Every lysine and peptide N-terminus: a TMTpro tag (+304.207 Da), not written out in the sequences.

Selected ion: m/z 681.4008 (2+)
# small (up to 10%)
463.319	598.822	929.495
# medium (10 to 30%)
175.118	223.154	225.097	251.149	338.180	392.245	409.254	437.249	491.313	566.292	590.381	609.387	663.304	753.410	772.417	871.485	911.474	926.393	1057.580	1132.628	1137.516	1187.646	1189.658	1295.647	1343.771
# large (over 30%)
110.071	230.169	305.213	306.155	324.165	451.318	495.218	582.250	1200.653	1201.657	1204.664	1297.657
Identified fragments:
451.318: y1
609.387: y3
772.417: y4
871.485: y5
392.245: b1
491.313: b2
590.381: b3
753.410: b4
911.474: b6
463.319: a2
305.213: whole tag
Candidates, best first:
  SVVM(+31.99)GTK (0.90)
Modifications: dioxidation on M4
Mass error: -0.8 ppm
Matched intensity: 19%
Cleavages seen: 5 of 6
From protein: Perilipin-4 (Plin4, O88492)
Protein's organism: Mus musculus
Stretches of unproven order: G5-T6

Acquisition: Source species: Mus musculus. Peptides were produced with trypsin as the protease. Source instrument: Orbitrap Fusion Lumos.